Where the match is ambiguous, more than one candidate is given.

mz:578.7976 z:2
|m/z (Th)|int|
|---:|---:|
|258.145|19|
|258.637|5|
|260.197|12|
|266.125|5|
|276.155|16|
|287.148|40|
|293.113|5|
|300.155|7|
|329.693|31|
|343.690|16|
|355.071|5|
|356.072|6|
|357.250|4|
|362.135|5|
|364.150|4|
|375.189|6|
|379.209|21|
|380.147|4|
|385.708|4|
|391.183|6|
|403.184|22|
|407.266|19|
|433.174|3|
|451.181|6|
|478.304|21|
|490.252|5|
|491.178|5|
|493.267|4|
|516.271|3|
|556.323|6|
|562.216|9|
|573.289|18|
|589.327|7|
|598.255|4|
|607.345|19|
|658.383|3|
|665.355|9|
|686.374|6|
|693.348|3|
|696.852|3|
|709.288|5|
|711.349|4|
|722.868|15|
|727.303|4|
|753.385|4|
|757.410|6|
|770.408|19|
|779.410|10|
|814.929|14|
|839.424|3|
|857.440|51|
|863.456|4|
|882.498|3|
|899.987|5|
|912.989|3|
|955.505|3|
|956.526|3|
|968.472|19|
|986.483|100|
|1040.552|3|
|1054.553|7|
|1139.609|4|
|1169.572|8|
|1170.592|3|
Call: AVESYEAFLK - 0.99
Mods: none
Chemical formula: C54H81N11O17
Theoretical neutral mass: 1155.5812 Da
Mass error: -0.5 ppm
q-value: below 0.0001
Residues whose order the peaks leave open: A1-V2, L9-K10
Peak annotations:
260.197	y2
293.113	YE internal
300.155	b3
362.135	ESY-18 internal
364.150	YEA internal
380.147	ESY internal
385.708	y6^2
407.266	y3
451.181	SYEA internal
478.304	y4
607.345	y5
753.385	y6-17
770.408	y6
839.424	y7-18
857.440	y7
968.472	y8-18
986.483	y8
Probable co-eluting peptide: HGAHLGIALDGDADRLIVVDEK, charge 4, m/z 579.31; its peaks: b3 266.125, y2 276.155, y3 391.183, b4 403.184, y4 490.252, b5 516.271, b6 573.289, b7 686.374, b8 757.410

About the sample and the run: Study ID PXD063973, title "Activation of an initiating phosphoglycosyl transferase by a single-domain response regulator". Organism: Myxococcus xanthus DK 1622. Conditions of this sample: strain: DK1622 background; material: cells. The digesting enzyme was trypsin. How were the spectra acquired? On Orbitrap Exploris 480, using HCD.